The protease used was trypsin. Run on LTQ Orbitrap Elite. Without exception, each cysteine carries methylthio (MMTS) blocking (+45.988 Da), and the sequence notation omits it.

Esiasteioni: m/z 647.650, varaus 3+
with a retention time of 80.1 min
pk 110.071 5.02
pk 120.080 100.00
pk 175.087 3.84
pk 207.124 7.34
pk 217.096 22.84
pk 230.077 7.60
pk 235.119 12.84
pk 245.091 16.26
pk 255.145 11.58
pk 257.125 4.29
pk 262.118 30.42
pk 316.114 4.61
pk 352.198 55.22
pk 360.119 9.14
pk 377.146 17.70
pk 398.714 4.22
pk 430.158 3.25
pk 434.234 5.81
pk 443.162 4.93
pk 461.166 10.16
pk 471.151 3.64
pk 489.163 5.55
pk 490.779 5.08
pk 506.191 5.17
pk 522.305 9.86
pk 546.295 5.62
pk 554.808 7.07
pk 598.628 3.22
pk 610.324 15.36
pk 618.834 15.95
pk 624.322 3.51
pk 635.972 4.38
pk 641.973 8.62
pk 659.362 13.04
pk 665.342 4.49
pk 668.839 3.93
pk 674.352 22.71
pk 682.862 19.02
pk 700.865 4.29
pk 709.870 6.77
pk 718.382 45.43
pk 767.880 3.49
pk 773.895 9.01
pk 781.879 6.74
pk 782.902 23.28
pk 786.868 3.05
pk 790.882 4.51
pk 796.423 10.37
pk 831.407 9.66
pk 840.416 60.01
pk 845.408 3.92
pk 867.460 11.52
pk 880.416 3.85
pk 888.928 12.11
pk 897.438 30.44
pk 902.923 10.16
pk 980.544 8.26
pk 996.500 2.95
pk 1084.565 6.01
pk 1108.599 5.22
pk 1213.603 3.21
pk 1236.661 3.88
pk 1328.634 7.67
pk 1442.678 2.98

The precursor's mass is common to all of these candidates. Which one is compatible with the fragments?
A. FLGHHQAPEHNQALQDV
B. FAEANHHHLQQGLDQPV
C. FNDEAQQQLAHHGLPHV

Best fit: C

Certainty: high, 99%
Peak labels: 110.071 imm(H) | 120.080 imm(F) | 207.124 int. PH-CO | 230.077 int. ND | 235.119 int. PH | 245.091 b2-NH3 | 255.145 y2 | 257.125 int. QQ | 262.118 b2 | 316.114 int. DEA | 352.198 y3 | 360.119 b3-NH3 | 377.146 b3 | 398.714 y7++ | 430.158 int. NDEA | 434.234 y8++ | 489.163 b4-NH3 | 490.779 y9++ | 506.191 b4 | 522.305 y5 | 546.295 y10-NH3++ | 554.808 y10++ | 598.628 y16+++ | 610.324 y11-NH3++ | 618.834 y11++ | 641.973 precursor-NH3+++ | 659.362 y6 | 674.352 y12-NH3++ | 682.862 y12++ | 709.870 y13-NH3++ | 718.382 y13++ | 773.895 y14-H2O++ | 782.902 y14++ | 786.868 b14-NH3++ | 796.423 y7 | 831.407 y15-H2O++ | 840.416 y15++ | 867.460 y8 | 888.928 y16-NH3++ | 897.438 y16++ | 980.544 y9 | 1108.599 y10 | 1236.661 y11